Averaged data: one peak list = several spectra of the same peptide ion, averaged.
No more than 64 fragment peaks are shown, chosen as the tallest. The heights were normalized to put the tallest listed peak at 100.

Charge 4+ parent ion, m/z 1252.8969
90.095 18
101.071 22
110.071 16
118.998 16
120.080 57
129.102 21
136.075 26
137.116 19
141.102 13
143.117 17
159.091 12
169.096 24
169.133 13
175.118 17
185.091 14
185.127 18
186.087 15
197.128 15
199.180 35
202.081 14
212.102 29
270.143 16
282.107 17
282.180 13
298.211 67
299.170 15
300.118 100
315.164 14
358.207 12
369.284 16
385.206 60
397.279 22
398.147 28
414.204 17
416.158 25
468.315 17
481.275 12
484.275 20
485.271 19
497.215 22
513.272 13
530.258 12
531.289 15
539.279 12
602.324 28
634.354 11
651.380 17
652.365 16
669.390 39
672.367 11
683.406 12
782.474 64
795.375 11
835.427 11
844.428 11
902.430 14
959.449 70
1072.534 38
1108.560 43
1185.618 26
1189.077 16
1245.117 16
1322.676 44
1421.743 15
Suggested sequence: IIAVASNIPSDIVPNCTVVDLSGQILC[+57.0215]PGFIDQHVHLIGGGGEAGPTTR
Conf.: 90%
Modified residues: carbamidomethylation on C27
Chemical formula: C219H355N61O69S2
Theoretical neutral mass: 5007.5587 Da
Matched intensity: 70%
From protein: Isoaspartyl dipeptidase (iadA, P39377)
Protein positions: 35-83
Protein's organism: Escherichia coli
Residues whose order the peaks leave open: I1-A3, S6-N7, P9-I25, L26-C27, P28-H34, G40-E43, G45-T48
Fragment annotation:
| m/z | ion |
|---|---|
| 175.118 | y1 |
| 531.289 | y5 |
| 602.324 | y6 |
| 902.430 | y10 |
| 959.449 | y11 |
| 1072.534 | y12 |
| 1185.618 | y13 |
| 1322.676 | y14 |
| 1421.743 | y15 |
| 1108.560 | y22++ |
| 1245.117 | y24++ |
| 298.211 | b3 |
| 397.279 | b4 |
| 468.315 | b5 |
| 669.390 | b7 |
| 782.474 | b8 |
| 513.272 | y5-H2O |
| 414.204 | y9-H2O++ |
| 835.427 | y17-NH3++ |
| 651.380 | b7-H2O |
| 652.365 | b7-NH3 |
| 199.180 | a2 |
| 369.284 | a4 |
| 169.133 | VP-CO internal |
| 185.091 | PS internal |
| 185.127 | IA internal |
| 186.087 | GQ internal |
| 197.128 | VP internal |
| 202.081 | SN internal |
| 212.102 | PN internal |
| 282.107 | PSD-H2O internal |
| 299.170 | GQI internal |
| 300.118 | PSD internal |
| 315.164 | SNI internal |
| 416.158 | PNCT internal |
| 530.258 | PGFID internal |
| 101.071 | imm Q |
| 110.071 | imm H |
| 120.080 | imm F |

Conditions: The material is from Escherichia coli. Fragmentation | HCD.